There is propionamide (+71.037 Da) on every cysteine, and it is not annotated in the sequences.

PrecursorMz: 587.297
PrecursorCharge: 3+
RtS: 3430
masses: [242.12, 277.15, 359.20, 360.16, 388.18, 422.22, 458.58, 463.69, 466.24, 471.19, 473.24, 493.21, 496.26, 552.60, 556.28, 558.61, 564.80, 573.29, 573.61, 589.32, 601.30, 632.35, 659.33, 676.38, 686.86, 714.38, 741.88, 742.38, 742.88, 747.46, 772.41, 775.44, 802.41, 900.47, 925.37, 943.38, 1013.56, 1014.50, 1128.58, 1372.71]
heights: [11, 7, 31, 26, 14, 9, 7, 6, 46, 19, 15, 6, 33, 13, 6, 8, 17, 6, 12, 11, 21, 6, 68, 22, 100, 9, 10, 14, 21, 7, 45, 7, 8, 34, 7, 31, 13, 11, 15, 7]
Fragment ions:
359.20 → y3
496.26 → y4
659.33 → y5
772.41 → y6
900.47 → y7
1013.56 → y8
1128.58 → y9
564.80 → y9(2+)
1372.71 → y11
686.86 → y11(2+)
388.18 → b4
556.28 → y9-NH3(2+)
741.88 → y12-H2O(2+)
742.38 → y12-NH3(2+)
242.12 → b3-H2O
360.16 → internal-PFD
473.24 → internal-PFDL
601.30 → internal-PFDLQ
714.38 → internal-PFDLQI
742.88 → y12-NH3(2+) iso1
Best hit: TSAQPFDLQIYHPSR
Confidence: 99%
Molecular formula: C79H118N22O24
Calculated mass: 1758.8689 Da
Bond coverage: 8 of 14
From protein: Low-density lipoprotein receptor-related protein 1B (LRP1B, Q9NZR2)
Neutral mass: 1758.869 Da

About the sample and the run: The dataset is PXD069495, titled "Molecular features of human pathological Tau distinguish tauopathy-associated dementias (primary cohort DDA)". This sample is of Homo sapiens origin. Experimental condition: material: cerebral cortex; clinical group: chronic traumatic encephalopathy; extract: sarkosyl-insoluble fraction. Digestion was done with trypsin. Instrument for these spectra: timsTOF Pro.